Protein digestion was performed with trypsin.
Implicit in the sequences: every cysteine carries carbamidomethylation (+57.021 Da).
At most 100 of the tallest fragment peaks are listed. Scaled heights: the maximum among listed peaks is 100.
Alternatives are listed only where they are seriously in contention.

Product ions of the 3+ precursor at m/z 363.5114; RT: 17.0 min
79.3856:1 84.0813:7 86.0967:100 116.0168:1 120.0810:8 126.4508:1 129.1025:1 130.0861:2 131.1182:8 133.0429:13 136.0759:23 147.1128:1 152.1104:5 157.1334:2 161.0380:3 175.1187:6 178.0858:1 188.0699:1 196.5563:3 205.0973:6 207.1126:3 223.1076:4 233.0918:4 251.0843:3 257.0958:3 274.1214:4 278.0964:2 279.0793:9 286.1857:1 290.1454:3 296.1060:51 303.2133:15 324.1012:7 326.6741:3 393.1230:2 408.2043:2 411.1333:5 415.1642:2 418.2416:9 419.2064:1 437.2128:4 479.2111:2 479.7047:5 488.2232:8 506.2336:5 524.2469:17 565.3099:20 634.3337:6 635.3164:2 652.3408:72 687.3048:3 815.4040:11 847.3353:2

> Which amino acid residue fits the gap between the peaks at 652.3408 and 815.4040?
The gap amounts to 163.0632; the matching residue is tyrosine (Y) at residue mass 163.0633.

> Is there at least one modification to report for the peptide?
None to report.

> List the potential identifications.
ICYSFDRK [0.99]

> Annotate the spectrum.
- 84.0813: immonium K-NH3
- 86.0967: immonium L/I
- 120.0810: immonium F
- 129.1025: y1-H2O
- 130.0861: y1-NH3
- 133.0429: immonium C(cam)
- 136.0759: immonium Y
- 147.1128: y1
- 152.1104: y2++
- 274.1214: b2
- 286.1857: y2-NH3
- 296.1060: internal CY-CO
- 303.2133: y2
- 324.1012: internal CY
- 326.6741: y5++
- 393.1230: internal CYS-H2O
- 408.2043: y6++
- 411.1333: internal CYS
- 418.2416: y3
- 419.2064: internal FDR
- 479.2111: y7-H2O++
- 479.7047: y7-NH3++
- 488.2232: y7++
- 506.2336: internal SFDR
- 565.3099: y4
- 634.3337: y5-H2O
- 635.3164: y5-NH3
- 652.3408: y5
- 815.4040: y6